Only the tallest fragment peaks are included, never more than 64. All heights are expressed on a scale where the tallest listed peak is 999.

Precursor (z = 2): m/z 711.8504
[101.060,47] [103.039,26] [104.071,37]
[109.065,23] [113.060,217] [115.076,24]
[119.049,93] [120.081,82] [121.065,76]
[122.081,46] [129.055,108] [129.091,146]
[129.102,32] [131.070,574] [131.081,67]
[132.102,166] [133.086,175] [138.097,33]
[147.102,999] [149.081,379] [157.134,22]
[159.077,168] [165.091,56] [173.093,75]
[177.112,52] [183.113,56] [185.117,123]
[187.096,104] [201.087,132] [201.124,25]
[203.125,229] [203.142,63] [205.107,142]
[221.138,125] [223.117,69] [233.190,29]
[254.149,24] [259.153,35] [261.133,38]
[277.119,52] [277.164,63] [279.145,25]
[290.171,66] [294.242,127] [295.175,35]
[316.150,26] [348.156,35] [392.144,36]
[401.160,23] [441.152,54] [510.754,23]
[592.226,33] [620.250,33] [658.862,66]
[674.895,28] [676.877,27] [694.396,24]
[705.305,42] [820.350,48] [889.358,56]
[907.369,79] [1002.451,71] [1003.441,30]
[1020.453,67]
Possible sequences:
* AEFEDLDSLLSAL (90%)
Calculated mass: 1421.6926 Da
Mass error: -4.5 ppm
Intensity explained: 16%
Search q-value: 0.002
Measured neutral mass: 1421.686 Da
Explained peaks: 132.102 = y1 +L; 203.142 = y2 +A; 290.171 = y3 +S; 201.087 = b2 +AE; 348.156 = b3 +F; 592.226 = b5 +ED; 705.305 = b6 +L; 907.369 = b8 +DS; 1020.453 = b9 +L; 889.358 = b8-H2O; 1002.451 = b9-H2O; 173.093 = a2; 120.081 = imm(F)

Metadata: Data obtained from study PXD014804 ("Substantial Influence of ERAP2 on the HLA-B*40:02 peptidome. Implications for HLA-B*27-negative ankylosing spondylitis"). Species: Homo sapiens. Recorded for this sample: strain: HMy2.C1R transfected with HLA-B*40:02; material: B lymphoblastoid cells; extract: HLA class I-bound peptides (W6/32 immunoaffinity, acid elution). A protease was not used on the sample before the peptides were measured. Spectra were recorded on Q Exactive using HCD fragmentation.